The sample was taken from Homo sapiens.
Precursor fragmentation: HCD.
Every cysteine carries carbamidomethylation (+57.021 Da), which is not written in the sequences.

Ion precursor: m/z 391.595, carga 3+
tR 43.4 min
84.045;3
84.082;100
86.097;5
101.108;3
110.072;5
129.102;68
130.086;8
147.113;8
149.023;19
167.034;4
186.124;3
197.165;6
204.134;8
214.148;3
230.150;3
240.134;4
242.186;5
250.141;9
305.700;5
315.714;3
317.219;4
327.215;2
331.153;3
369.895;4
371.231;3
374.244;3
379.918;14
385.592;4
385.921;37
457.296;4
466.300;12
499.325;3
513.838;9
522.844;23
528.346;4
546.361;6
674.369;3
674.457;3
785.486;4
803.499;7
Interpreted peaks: 84.045 (imm E-H2O) | 84.082 (imm K-NH3) | 86.097 (imm L/I) | 101.108 (a(1)) | 129.102 (y(1)-H2O) | 130.086 (y(1)-NH3) | 147.113 (y(1)) | 186.124 (y(2)-H2O) | 204.134 (y(2)) | 242.186 (b(2)) | 305.700 (b(5)-NH3^2) | 317.219 (y(3)) | 371.231 (internal LKE) | 385.592 (p-H2O^3) | 385.921 (p-NH3^3) | 457.296 (y(8)-H2O^2) | 466.300 (y(8)^2) | 499.325 (b(4)) | 513.838 (b(9)^2) | 522.844 (y(9)^2) | 528.346 (y(5)-H2O) | 546.361 (y(5)) | 674.457 (y(6)) | 785.486 (y(7)-H2O) | 803.499 (y(7))
Top hit: KLKEKTKIGK
Certainty: 0.99
Calculated mass: 1171.7652 Da
Bond coverage: 8 of 9
From protein: Chromodomain-helicase-DNA-binding protein 9 (CHD9, Q3L8U1)
Observed mass: 1171.763 Da
Order not fixed by the main ion series: T6-K7